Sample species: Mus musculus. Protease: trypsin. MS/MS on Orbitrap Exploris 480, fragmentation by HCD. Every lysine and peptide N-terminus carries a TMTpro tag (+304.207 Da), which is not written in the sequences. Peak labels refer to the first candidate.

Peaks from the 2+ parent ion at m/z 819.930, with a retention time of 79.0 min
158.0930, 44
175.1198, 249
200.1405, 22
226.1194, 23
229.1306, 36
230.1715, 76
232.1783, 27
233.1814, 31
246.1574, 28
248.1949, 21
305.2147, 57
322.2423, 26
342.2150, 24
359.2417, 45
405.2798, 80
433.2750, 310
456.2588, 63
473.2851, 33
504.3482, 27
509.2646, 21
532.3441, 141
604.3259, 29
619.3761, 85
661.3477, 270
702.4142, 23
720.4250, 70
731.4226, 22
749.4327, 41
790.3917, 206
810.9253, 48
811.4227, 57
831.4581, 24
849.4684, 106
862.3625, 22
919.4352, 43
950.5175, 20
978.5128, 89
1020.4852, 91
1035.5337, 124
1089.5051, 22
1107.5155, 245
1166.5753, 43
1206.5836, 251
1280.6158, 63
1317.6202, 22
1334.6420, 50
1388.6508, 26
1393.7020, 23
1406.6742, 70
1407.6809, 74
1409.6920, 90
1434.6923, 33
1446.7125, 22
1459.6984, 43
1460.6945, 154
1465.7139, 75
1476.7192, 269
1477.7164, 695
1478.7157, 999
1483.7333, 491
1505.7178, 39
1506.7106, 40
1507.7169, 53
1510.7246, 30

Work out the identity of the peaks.
175.1198 is y(1), 246.1574 is y(2), 359.2417 is y(3), 473.2851 is y(4), 604.3259 is y(5), 661.3477 is y(6), 790.3917 is y(7), 919.4352 is y(8), 1020.4852 is y(9), 1107.5155 is y(10), 1206.5836 is y(11), 433.2750 is b(1), 532.3441 is b(2), 619.3761 is b(3), 720.4250 is b(4), 849.4684 is b(5), 978.5128 is b(6), 1035.5337 is b(7), 1166.5753 is b(8), 1280.6158 is b(9), 1393.7020 is b(10), 158.0930 is y(1)-NH3, 229.1306 is y(2)-NH3, 342.2150 is y(3)-NH3, 456.2588 is y(4)-NH3, 1089.5051 is y(10)-H2O, 702.4142 is b(4)-H2O, 831.4581 is b(5)-H2O, 405.2798 is a(1), 504.3482 is a(2), 950.5175 is a(6), 810.9253 is p-H2O^2+, 811.4227 is p-NH3^2+, 305.2147 is whole tag

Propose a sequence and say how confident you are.
QVSTEEGMNLAR
Match confidence: 0.99

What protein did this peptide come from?
GTP-binding protein Rit2 (Rit2, P70425), residues 142 to 153.

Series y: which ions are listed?
y1, y2, y3, y4, y5, y6, y7, y8, y9, y10 and y11.

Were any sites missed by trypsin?
None present.

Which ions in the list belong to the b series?
b1, b2, b3, b4, b5, b6, b7, b8, b9 and b10.